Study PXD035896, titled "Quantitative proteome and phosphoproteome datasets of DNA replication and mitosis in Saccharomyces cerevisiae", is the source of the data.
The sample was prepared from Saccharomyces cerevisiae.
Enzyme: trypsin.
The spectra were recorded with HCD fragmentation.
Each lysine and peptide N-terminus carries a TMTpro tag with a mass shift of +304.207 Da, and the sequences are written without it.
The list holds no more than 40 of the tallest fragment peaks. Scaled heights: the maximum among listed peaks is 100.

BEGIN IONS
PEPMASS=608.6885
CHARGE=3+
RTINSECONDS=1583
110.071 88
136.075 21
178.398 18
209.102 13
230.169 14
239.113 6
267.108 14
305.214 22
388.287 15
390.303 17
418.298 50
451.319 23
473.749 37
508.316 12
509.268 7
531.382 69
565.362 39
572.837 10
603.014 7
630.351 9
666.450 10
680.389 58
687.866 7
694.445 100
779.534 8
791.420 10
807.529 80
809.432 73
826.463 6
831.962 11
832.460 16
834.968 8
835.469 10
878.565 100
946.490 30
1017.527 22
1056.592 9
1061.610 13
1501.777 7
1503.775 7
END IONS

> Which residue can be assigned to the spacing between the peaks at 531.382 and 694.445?
A difference of 163.063 is observed; it matches tyrosine (Y), residue mass 163.063.

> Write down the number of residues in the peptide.
Number of residues: 10.

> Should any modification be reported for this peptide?
Modifications to report: none.

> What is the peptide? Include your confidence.
IIYLAHEDNK, 99%

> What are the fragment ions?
{"imm H": 110.071, "imm Y": 136.075, "internal AH": 209.102, "internal HE-CO": 239.113, "internal HE": 267.108, "whole tag": 305.214, "a1": 390.303, "b1": 418.298, "y1": 451.319, "y5^2+": 473.749, "b6^2+": 508.316, "y6^2+": 509.268, "b2": 531.382, "y2": 565.362, "b7^2+": 572.837, "p-NH3^3+": 603.014, "b8^2+": 630.351, "a3": 666.450, "y3": 680.389, "b3": 694.445, "a4": 779.534, "y4-H2O": 791.420, "b4": 807.529, "y4": 809.432, "b5": 878.565, "y5": 946.490, "y6": 1017.527}

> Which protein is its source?
Probable proteasome subunit alpha type-7 (PRE10, P21242), residues 199 to 208.

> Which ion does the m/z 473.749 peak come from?
m/z 473.749 = y5^2+; the last 5 residues (HEDNK), charge 2+.

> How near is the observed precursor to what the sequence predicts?
The calculated m/z is 608.6886, so the error is -0.1 ppm.

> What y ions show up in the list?
y1, y2, y3, y4, y5 and y6.